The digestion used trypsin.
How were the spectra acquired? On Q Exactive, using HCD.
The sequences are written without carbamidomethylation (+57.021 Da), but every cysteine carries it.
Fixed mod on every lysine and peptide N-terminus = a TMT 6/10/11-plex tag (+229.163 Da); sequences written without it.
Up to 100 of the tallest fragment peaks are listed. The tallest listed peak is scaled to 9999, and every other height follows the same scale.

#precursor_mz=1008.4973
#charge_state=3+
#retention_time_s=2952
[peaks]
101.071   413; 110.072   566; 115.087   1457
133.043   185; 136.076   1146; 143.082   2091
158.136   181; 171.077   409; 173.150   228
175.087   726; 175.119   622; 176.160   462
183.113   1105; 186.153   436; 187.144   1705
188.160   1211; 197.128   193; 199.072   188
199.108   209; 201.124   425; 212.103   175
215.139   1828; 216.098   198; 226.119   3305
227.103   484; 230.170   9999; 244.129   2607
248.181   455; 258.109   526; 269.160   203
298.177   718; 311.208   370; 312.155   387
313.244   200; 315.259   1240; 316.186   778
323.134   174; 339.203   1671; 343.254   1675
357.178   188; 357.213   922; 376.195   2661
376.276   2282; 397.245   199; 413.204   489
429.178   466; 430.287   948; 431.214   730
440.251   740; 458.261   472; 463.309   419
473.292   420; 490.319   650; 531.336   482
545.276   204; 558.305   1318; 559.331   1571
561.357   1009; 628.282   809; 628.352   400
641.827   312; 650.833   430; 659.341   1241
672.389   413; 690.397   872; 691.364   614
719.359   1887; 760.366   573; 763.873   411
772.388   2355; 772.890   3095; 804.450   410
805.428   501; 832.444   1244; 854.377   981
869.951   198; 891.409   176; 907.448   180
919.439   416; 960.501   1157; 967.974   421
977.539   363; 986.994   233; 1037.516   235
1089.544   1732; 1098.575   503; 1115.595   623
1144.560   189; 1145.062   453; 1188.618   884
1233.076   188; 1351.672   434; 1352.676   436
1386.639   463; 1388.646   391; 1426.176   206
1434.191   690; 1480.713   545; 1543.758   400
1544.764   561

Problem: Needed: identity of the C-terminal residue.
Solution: K, lysine.

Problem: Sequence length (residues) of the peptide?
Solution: 21 residues in total.

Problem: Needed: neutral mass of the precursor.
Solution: First m/z − 1.00728, then × 3: 3022.470 Da.

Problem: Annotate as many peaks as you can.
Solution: y1+ +K 376.276 | y2+ +N 490.319 | y3+ +A 561.357 | y4+ +E 690.397 | y5+ +D 805.428 | y8+ +PGR 1115.595 | y8++ 558.305 | y9++ +W[Oxidation] 659.341 | y11+ +PE 1543.758 | y11++ 772.388 | y14++ +VYE 967.974 | y18++ 1233.076 | b1+ +L 343.254 | b2+ +S 430.287 | b3+ +E 559.331 | b4+ +C 719.359 | b5+ +L 832.444 | b6+ +Q 960.501 | b7+ +E 1089.544 | b8+ +V 1188.618 | b9+ +Y 1351.672 | b10+ +E 1480.713 | y2-NH3+ 473.292 | y4-H2O+ 672.389 | y8-NH3+ 1098.575 | y9-NH3++ 650.833 | y11-NH3++ 763.873 | y17-NH3++ 1144.560 | a1+ 315.259 | a3+ 531.336 | a4+ 691.364 | a5+ 804.450 | int(QEV) 357.178 | int(PEW[Oxidation]) 429.178 | Imm-Q 101.071 | Imm-C(cam) 133.043 | Imm-Y 136.076 | intact tag 230.170 | y11++ M+1 772.890 | y17-NH3++ M+1 1145.062 | b9+ M+1 1352.676 | y11+ M+1 1544.764

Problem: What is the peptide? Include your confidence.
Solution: LSECLQEVYEPEW[Oxidation]PGRDEANK [good]

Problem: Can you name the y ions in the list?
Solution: y1, y2, y3, y4, y5, y8, y9, y11, y14 and y18.

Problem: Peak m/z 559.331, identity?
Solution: m/z 559.331 is labelled b3+, which refers to the first 3 residues (LSE), charge 1+.

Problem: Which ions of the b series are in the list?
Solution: b1, b2, b3, b4, b5, b6, b7, b8, b9 and b10.